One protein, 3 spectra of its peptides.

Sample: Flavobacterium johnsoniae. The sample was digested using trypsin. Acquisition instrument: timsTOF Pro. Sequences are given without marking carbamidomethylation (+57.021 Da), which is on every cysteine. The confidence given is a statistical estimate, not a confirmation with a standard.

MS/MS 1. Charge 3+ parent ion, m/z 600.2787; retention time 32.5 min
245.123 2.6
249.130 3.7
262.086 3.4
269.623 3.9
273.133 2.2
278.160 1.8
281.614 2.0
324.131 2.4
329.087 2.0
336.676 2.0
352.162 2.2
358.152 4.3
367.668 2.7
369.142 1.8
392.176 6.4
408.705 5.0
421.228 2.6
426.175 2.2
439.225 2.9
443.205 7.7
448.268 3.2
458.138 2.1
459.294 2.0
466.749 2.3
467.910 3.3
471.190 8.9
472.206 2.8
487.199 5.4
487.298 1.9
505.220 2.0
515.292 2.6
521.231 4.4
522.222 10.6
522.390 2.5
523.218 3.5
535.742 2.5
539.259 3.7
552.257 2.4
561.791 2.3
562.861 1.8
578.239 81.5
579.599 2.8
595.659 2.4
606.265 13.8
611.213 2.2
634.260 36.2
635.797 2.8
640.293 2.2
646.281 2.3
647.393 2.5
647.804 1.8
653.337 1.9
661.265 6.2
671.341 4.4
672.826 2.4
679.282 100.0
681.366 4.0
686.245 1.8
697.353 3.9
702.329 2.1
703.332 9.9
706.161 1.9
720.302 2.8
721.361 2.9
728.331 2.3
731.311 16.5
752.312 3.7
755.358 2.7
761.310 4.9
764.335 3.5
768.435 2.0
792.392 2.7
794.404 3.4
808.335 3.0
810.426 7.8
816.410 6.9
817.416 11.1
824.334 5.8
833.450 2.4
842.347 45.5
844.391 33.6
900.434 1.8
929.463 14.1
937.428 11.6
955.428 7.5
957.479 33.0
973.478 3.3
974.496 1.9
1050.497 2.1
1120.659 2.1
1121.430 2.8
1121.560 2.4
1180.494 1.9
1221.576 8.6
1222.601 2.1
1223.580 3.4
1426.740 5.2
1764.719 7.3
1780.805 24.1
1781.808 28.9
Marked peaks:
324.131,int EGH
358.152,int GHY
392.176,y3
443.205,a4
471.190,b4
578.239,y5
606.265,a5
634.260,b5
661.265,y6-H2O
679.282,y6
731.311,b6
824.334,y7-H2O
842.347,y7
844.391,b7
937.428,y8-H2O
955.428,y8
957.479,b8
1050.497,y9-H2O
1221.576,b10
Possible sequences:
1) FEGHYPILYTGECGR (very strong, 99%)

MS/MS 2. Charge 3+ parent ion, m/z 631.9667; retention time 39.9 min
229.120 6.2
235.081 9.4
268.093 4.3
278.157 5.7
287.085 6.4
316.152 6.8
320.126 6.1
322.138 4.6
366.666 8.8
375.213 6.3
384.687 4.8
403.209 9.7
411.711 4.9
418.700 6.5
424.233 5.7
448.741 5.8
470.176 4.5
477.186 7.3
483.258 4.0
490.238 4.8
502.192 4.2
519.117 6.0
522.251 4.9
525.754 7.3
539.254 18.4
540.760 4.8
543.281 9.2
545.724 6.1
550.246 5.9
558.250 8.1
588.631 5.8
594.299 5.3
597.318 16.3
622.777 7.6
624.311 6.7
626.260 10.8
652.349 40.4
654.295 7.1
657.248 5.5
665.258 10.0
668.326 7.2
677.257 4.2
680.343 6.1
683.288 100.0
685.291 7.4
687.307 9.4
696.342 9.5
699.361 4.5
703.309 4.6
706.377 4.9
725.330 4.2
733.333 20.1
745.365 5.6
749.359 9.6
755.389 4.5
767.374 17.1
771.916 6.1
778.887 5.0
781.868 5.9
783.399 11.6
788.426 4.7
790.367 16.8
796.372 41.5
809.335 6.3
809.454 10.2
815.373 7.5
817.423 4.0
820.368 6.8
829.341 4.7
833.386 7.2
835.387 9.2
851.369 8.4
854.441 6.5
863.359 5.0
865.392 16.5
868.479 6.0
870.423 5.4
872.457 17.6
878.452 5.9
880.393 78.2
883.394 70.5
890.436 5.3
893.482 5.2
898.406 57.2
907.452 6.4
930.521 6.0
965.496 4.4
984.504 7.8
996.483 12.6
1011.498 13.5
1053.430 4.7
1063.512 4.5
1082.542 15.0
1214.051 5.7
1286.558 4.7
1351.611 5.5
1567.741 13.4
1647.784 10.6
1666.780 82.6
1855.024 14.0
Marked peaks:
229.120,b2
278.157,y2
316.152,b3
490.238,y9-NH3^2
540.760,b10-H2O^2
543.281,b5
626.260,y5
680.343,b6
683.288,y6
733.333,y13^2
749.359,b7-H2O
767.374,b7
796.372,y7
833.386,y15^2
865.392,y8-H2O
870.423,a8
880.393,b8-H2O
883.394,y8
898.406,b8
996.483,y9
1011.498,b9
1351.611,y12
1647.784,y15-H2O
Possible sequences:
1) DLSLNHSMISLGSCTMK (very strong, 99%)

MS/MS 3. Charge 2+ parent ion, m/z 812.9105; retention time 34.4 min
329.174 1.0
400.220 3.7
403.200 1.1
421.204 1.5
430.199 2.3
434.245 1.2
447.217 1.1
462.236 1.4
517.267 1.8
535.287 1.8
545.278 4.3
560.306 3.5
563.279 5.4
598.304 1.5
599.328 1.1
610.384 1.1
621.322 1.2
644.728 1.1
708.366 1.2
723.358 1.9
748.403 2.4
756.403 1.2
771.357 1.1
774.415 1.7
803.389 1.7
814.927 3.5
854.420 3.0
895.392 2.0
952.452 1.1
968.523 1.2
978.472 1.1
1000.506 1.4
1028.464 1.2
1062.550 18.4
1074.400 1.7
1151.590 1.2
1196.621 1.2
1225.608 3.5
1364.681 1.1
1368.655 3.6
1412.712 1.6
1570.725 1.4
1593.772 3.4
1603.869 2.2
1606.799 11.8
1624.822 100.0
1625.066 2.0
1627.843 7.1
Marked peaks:
400.220,b4
403.200,int AAYP
430.199,y4-NH3
447.217,y4
535.287,a5
545.278,b5-H2O
560.306,y5
563.279,b5
723.358,y6
748.403,y13^2
756.403,b7-NH3
1062.550,y9
1225.608,y10
1364.681,b12
1624.822,parent
Possible sequences:
1) EKAAYPLEYIADNK (very strong, 99%)

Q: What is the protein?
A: Glycine dehydrogenase (decarboxylating) (gcvP, A5FMT0).

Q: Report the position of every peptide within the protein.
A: DLSLNHSMISLGSCTMK (491-507), FEGHYPILYTGECGR (787-801), EKAAYPLEYIADNK (906-919).

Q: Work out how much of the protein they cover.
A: They cover 46 of 949 residues (5%).